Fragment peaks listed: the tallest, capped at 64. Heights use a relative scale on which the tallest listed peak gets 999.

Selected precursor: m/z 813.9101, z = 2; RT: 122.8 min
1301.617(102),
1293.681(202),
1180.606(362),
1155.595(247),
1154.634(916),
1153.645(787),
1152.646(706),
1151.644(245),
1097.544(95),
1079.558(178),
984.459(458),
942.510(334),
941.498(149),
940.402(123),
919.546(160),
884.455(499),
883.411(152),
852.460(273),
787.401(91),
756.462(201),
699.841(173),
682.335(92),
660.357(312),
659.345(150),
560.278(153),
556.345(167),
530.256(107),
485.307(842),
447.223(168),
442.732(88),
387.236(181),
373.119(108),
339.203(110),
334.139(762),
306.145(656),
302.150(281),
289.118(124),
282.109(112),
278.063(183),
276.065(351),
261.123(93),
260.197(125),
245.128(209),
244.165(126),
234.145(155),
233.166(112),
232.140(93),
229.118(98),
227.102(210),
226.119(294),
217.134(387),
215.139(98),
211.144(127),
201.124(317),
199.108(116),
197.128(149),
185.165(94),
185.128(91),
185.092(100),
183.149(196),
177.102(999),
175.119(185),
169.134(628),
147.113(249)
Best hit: [Carbamidomethyl]-FELTC[Carbamidomethyl]YSLAPQIK, probability 55%; or FE[Carbamidomethyl]LTC[Carbamidomethyl]YSLAPQIK, probability 15%
The peaks do not settle the modification site.
Neutral mass: 1625.806 Da
Fragment matches (best match): y1+ = 147.113; y2+ = 260.197; y4+ = 485.307; y5+ = 556.345; y7+ = 756.462; y9+ = 1079.558; y10+ = 1180.606; y11+ = 1293.681; b2+ = 334.139; b3+ = 447.223; b4-H2O+ = 530.256; a1+ = 177.102; a2+ = 306.145; internal-PQI = 339.203

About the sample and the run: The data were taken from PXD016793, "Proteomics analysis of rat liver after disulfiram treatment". The material is from Rattus norvegicus. Experimental condition: strain: Sprague-Dawley; material: liver; treatment: disulfiram; dose: 100 mg/kg body weight; medium: standard diet; time: 12 weeks. Protein cleavage by trypsin. Mass spectrometer: Q Exactive. Fragmentation method: HCD.